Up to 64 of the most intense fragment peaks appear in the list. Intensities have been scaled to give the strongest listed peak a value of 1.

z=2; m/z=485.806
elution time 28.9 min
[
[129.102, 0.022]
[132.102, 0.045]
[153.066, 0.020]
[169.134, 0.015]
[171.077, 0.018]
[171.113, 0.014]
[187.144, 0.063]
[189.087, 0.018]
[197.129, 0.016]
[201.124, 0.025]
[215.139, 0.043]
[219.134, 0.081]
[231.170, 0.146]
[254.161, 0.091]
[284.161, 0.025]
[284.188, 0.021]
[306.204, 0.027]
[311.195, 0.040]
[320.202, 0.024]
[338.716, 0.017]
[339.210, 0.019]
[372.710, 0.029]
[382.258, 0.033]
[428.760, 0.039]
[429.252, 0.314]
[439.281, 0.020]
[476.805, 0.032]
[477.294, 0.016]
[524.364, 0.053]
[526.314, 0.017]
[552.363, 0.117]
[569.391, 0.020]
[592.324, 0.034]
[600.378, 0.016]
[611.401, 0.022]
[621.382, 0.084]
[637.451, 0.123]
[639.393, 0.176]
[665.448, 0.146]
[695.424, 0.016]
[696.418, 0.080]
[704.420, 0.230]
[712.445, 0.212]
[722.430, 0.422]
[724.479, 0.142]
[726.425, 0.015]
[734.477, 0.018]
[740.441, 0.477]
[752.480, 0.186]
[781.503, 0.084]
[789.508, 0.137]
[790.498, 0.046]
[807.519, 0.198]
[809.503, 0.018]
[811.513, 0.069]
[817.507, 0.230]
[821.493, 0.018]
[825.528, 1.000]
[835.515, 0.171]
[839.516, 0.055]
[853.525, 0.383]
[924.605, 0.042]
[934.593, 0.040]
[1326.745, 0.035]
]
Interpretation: RPKGLSTLV
Chance of being right: 0.99
PTMs: none; Elemental formula: C43H79N13O12; Calculated mass: 969.5971 Da; Explained intensity: 55%; Bonds covered: 7 of 8; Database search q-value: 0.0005; Taxon: Homo sapiens; Neutral mass: 969.597 Da
What each peak is: 231.170 y2, 254.161 b2, 311.195 b6-H2O++, 320.202 b6++, 382.258 b3, 439.281 b4, 476.805 precursor-H2O++, 477.294 precursor-NH3++, 524.364 a5, 552.363 b5, 611.401 a6, 621.382 b6-H2O, 639.393 b6, 712.445 a7, 722.430 b7-H2O, 740.441 b7, 825.528 a8, 835.515 b8-H2O, 853.525 b8

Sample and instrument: Sample organism: Homo sapiens. Experimental condition: strain: C1R.B*07:02; material: B-lymphoblastoid cells; genotype: transfected with HLA-B*07:02; treatment: uninfected; extract: HLA class I peptides immunopurified with W6/32 antibody; fraction: pool 7. The spectra come from peptides that were not subjected to protease digestion. Instrument for these spectra: Q Exactive.